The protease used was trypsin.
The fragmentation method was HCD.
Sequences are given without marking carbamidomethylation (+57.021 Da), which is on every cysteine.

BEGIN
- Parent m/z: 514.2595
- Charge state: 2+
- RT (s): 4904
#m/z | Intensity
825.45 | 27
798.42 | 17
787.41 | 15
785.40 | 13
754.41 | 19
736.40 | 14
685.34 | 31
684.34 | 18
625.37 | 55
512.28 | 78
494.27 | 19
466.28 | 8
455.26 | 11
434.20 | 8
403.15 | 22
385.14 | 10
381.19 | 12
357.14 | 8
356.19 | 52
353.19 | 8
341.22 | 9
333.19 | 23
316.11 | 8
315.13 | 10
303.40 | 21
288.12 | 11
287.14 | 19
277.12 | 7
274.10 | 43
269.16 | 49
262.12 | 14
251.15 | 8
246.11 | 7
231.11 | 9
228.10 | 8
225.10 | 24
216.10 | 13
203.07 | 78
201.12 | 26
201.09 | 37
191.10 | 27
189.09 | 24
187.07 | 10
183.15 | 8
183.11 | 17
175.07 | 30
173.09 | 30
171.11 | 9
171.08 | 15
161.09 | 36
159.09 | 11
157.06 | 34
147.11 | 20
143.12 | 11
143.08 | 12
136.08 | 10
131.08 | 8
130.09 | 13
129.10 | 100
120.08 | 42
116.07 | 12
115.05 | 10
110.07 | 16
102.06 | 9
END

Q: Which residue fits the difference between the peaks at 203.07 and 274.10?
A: The spacing comes out at 71.03. That corresponds to alanine (A), residue mass 71.04.

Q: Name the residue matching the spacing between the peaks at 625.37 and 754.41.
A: The gap equals 129.04 and corresponds to glutamate (E), which has a residue mass of 129.04.

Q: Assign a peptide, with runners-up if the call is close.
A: SDAELGVSHL (99%)

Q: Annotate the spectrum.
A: 102.06 (imm. E); 110.07 (imm. H); 175.07 (a2); 203.07 (b2); 246.11 (a3); 251.15 (y2-H2O); 269.16 (y2); 274.10 (b3); 316.11 (DAE internal); 356.19 (y3); 381.19 (GVSH internal); 385.14 (b4-H2O); 403.15 (b4); 455.26 (y4); 494.27 (y5-H2O); 512.28 (y5); 625.37 (y6); 736.40 (y7-H2O); 754.41 (y7); 825.45 (y8)

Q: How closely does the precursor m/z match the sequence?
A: Using the theoretical m/z of 514.2564, one obtains an error of +6.1 ppm.